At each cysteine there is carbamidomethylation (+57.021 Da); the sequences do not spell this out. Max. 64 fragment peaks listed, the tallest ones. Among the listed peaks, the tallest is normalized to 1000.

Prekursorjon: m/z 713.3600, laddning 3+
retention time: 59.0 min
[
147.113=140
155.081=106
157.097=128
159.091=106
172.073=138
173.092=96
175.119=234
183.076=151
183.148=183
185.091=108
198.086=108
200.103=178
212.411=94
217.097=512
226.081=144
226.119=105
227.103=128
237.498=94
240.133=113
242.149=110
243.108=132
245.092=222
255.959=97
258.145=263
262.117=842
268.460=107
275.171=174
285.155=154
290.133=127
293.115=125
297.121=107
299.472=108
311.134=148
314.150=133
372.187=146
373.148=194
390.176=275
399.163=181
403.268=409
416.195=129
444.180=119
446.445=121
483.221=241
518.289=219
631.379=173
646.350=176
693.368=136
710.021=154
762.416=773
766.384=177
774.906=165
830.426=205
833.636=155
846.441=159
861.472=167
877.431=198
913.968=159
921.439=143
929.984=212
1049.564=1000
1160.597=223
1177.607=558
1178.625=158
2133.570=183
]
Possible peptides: {"FNQAQSGNIQSTVMLDKQK via the M+1 peak": "fairly high, 85%", "FNQAQ[Deamidated]SGNIQSTVMLDKQK": "very low, 5%"}
The extra dalton could be deamidation or an isotope peak.
PTMs: none; Share of listed intensity explained: 55%; Backbone bonds with an ion: 12 of 18; Protein match: Signal transducer and activator of transcription 1-alpha/beta (STAT1, P42224); Protein's organism: Homo sapiens
Ion assignments (top candidate):
147.113  y1
172.073  int(GN)
200.103  int(QA)
242.149  int(IQ)
243.108  int(NQ)
245.092  b2-NH3
258.145  y2-NH3
262.117  b2
275.171  y2
285.155  int(GNI)
372.187  int(DKQ)
373.148  b3-NH3
390.176  b3
403.268  y3
444.180  b4-NH3
518.289  y4
631.379  y5
762.416  y6
766.384  y14-NH3²⁺
774.906  y14²⁺
830.426  y15-NH3²⁺
861.472  y7
1049.564  y9
1160.597  y10-NH3
1177.607  y10

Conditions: The sample comes from Homo sapiens. Conditions of this sample: material: cultured cells; fraction: HILIC fraction 13. Proteolysis: trypsin. Fragmentation = HCD.